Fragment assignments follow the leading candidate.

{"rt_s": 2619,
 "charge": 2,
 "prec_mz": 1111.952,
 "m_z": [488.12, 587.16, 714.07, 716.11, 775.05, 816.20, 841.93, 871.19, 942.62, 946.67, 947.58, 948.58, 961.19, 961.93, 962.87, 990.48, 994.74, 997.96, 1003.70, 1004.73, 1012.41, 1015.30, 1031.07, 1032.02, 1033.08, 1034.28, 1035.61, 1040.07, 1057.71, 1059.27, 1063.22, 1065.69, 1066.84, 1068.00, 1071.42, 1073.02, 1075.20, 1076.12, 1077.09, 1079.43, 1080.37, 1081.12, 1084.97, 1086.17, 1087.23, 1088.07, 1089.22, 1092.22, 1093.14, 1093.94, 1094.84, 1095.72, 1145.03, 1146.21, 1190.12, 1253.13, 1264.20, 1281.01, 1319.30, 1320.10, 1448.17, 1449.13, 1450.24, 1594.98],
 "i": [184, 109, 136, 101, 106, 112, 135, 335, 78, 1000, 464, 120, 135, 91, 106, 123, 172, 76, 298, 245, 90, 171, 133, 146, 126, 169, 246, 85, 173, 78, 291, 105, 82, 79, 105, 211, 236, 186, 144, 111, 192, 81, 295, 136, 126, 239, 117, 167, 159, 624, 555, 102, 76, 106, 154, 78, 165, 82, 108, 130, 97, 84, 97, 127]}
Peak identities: y4 488.12 | y5 587.16 | y6 716.11 | y9 1075.20 | y10 1190.12 | y11 1319.30 | y12 1448.17 | y16++ 946.67 | y17++ 1003.70 | b7 775.05 | y18-H2O++ 1059.27 | y9 13C 1076.12 | y12 13C 1449.13
Candidate: SENPEAM(ox)EEDDEDEVAEIR
Conf.: confident, 99%
Mods: oxidation on M7
Elemental formula: C87H135N23O43S
Calculated mass: 2221.8805 Da
Share of listed intensity explained: 25%
Bond coverage: 9 of 18
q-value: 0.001

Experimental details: Protein digestion was performed with trypsin. The spectra were recorded with CID fragmentation. Fragment m/z values are accurate only to about 0.5.